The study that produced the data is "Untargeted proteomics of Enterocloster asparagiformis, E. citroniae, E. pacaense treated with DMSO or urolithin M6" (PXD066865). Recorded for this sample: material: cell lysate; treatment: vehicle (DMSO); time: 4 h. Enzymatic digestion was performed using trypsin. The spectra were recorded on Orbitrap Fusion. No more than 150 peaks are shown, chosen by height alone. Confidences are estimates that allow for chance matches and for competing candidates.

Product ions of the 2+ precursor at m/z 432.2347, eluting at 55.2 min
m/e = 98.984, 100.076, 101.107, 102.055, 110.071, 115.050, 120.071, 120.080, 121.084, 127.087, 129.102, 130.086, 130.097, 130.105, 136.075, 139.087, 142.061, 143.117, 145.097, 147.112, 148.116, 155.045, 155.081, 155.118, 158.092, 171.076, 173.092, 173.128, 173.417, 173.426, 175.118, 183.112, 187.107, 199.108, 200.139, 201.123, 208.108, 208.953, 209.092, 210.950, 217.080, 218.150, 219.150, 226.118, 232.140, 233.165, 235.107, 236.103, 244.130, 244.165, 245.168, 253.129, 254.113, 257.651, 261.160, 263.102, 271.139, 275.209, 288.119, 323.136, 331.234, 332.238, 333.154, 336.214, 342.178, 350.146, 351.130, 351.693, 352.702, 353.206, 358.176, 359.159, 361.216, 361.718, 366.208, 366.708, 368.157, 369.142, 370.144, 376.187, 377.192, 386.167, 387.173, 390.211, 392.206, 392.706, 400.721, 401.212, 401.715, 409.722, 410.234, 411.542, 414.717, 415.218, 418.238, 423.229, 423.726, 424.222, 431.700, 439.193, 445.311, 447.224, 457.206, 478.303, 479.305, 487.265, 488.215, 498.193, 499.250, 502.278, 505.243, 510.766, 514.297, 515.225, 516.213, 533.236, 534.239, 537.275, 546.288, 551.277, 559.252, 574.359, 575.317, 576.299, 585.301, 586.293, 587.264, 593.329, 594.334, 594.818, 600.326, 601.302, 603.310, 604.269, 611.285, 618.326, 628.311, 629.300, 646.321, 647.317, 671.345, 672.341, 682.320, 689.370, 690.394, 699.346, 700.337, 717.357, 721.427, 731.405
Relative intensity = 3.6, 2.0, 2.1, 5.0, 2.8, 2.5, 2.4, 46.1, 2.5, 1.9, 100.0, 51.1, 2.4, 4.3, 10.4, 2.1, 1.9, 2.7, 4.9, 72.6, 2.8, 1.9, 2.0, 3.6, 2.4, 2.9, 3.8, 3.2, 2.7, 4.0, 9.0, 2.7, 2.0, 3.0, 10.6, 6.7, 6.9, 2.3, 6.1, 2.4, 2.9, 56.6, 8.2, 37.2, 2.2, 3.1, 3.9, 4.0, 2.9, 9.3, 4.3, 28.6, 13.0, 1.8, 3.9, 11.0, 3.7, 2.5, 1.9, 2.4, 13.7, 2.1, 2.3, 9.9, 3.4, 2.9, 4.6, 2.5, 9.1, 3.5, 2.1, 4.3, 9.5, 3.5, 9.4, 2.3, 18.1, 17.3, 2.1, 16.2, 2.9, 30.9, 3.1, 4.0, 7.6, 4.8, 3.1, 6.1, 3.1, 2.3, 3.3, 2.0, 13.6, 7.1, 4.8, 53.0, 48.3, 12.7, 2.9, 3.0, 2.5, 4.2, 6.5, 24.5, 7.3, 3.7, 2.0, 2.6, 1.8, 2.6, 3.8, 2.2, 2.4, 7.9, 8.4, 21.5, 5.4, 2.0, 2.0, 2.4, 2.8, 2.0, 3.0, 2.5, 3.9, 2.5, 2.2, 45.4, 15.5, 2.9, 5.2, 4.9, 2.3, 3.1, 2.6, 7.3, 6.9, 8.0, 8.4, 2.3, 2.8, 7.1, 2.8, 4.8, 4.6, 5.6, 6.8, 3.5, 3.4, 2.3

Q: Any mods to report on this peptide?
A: Yes, the peptide bears formylation on the N-terminus.

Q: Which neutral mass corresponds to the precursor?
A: Take the m/z, subtract 1.00728, multiply what remains by 2, and you get 862.455 Da.

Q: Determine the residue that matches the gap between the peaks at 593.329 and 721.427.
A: The match is lysine (K): gap 128.098, residue mass 128.095.

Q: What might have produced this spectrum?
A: (fo)-NKDFLAK (very likely, 90%)

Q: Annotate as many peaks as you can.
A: [(147.112, "y1"), (218.150, "y2"), (331.234, "y3"), (478.303, "y4"), (593.329, "y5"), (721.427, "y6"), (361.216, "y6^2+"), (271.139, "b2"), (386.167, "b3"), (533.236, "b4"), (646.321, "b5"), (717.357, "b6"), (129.102, "y1-H2O"), (130.086, "y1-NH3"), (200.139, "y2-H2O"), (201.123, "y2-NH3"), (575.317, "y5-H2O"), (576.299, "y5-NH3"), (352.702, "y6-NH3^2+"), (253.129, "b2-H2O"), (254.113, "b2-NH3"), (368.157, "b3-H2O"), (369.142, "b3-NH3"), (515.225, "b4-H2O"), (516.213, "b4-NH3"), (628.311, "b5-H2O"), (699.346, "b6-H2O"), (115.050, "a1"), (358.176, "a3"), (505.243, "a4"), (618.326, "a5"), (423.229, "p-H2O^2+"), (423.726, "p-NH3^2+"), (233.165, "int(FL-CO)"), (235.107, "int(DF-CO)"), (244.130, "int(KD)"), (261.160, "int(FL)"), (263.102, "int(DF)"), (376.187, "int(DFL)"), (447.224, "int(DFLA)"), (101.107, "K immonium"), (120.080, "F immonium"), (121.084, "F immonium 13C"), (130.105, "y1-H2O 13C"), (148.116, "y1 13C"), (332.238, "y3 13C"), (353.206, "y6-NH3^2+ 13C"), (361.718, "y6^2+ 13C"), (370.144, "b3-NH3 13C"), (377.192, "int(DFL) 13C"), (387.173, "b3 13C"), (479.305, "y4 13C"), (534.239, "b4 13C"), (594.334, "y5 13C")]

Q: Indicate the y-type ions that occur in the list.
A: y1, y2, y3, y4, y5 and y6.

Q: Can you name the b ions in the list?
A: b2, b3, b4, b5 and b6.